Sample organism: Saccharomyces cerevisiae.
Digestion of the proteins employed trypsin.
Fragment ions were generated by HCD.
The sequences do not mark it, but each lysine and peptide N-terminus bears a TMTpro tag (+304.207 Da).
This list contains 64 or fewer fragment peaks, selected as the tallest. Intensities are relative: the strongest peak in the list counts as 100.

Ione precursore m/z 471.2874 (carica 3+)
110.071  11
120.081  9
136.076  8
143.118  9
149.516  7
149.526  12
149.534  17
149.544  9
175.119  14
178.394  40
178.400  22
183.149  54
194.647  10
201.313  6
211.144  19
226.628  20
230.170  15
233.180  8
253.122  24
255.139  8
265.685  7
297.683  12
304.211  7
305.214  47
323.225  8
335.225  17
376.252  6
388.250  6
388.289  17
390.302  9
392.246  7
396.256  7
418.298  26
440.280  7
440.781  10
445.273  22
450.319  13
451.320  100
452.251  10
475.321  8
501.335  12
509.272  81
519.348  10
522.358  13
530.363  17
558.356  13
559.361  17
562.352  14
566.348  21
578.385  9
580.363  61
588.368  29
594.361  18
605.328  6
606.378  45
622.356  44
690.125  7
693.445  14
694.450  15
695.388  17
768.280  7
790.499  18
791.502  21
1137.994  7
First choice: M(ox)GLPIEK (secure)
Modified residues: oxidation on M1
Theoretical neutral mass: 1410.8402 Da
Matched intensity: 37%
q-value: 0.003
Protein match: Threonine synthase (THR4, P16120)
Residues: 291-297
Measured neutral mass: 1410.840 Da
Residues the ladder does not order: none
Ions assigned: 305.214 intact tag, 445.273 b2-CH4SO, 451.320 y1, 452.251 b1, 509.272 b2, 558.356 b3-CH4SO, 562.352 y2-H2O, 580.363 y2, 594.361 a3, 622.356 b3, 693.445 y3, 790.499 y4